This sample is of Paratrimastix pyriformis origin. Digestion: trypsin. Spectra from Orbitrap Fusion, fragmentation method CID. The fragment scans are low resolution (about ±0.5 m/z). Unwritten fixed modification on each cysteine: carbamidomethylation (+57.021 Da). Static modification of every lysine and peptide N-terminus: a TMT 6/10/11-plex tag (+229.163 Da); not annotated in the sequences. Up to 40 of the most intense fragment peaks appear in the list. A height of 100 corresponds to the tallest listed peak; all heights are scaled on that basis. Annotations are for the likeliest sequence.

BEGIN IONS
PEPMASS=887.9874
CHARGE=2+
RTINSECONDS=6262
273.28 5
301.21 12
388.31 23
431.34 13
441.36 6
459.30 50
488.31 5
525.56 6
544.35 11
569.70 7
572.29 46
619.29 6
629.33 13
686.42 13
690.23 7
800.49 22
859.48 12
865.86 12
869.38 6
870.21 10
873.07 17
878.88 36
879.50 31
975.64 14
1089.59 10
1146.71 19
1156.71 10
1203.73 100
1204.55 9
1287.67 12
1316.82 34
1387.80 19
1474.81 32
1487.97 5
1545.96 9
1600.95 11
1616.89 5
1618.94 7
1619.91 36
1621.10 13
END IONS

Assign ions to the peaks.
273.28: a1 | 301.21: b1 | 388.31: b2 | 431.34: a3 | 441.36: b3-H2O | 459.30: b3 | 544.35: a4 | 572.29: b4 | 619.29: y5 | 629.33: b5 | 686.42: b6 | 800.49: b7 | 859.48: a8 | 869.38: b8-H2O | 878.88: precursor-H2O++ | 975.64: y9 | 1089.59: y10 | 1146.71: y11 | 1156.71: b11 | 1203.73: y12 | 1204.55: y12 isotope | 1287.67: b12 | 1316.82: y13 | 1387.80: y14 | 1474.81: y15 | 1487.97: b14 | 1600.95: b15

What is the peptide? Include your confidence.
- ASAIGGNSPTAMSLLR - 99%